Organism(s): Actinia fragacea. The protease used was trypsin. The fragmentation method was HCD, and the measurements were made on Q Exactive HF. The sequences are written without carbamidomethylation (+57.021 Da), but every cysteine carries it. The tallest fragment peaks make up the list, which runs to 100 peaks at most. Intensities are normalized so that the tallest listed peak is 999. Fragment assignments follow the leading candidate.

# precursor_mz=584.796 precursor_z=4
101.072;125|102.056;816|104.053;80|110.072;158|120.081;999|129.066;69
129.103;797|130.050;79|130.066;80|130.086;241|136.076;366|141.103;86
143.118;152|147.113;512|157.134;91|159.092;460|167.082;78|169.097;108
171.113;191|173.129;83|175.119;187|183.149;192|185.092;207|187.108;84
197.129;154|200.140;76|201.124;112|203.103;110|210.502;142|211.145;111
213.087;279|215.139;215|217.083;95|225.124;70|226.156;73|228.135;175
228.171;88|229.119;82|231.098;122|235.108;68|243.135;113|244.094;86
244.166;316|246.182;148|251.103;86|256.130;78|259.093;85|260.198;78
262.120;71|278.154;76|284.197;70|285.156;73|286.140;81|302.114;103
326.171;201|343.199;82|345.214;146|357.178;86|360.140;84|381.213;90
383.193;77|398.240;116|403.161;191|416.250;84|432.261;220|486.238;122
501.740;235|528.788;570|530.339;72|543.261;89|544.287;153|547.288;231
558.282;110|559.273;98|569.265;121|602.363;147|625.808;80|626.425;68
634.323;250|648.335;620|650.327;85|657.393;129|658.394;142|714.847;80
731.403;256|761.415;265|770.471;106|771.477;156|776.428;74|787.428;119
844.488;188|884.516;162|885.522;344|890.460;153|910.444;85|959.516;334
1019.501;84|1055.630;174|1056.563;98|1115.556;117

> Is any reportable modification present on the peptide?
Nope.

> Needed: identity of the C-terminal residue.
Lysine, i.e. K.

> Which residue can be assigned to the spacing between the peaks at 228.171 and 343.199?
The distance between the peaks is 115.028, which fits the residue mass of aspartate (D), 115.027.

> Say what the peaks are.
ion	m/z
y1	147.113
y2	246.182
y3	432.261
y4	547.288
y5	648.335
y6	761.415
y6(2+)	381.213
y7	890.460
y8	1019.501
b2	228.171
b3	343.199
b5	559.273
b9(2+)	501.740
b10	1115.556
b10(2+)	558.282
y1-H2O	129.103
y1-NH3	130.086
b2-NH3	211.145
b3-NH3	326.171
b12-H2O(2+)	650.327
b13-H2O(2+)	714.847
int(TEE)	360.140
int(TDW)	403.161
imm(E)	102.056
imm(W)	159.092

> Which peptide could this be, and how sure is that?
KVDTDKDEAITTEELTDWVK [near certain]

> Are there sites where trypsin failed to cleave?
2 missed: after K1 and K6.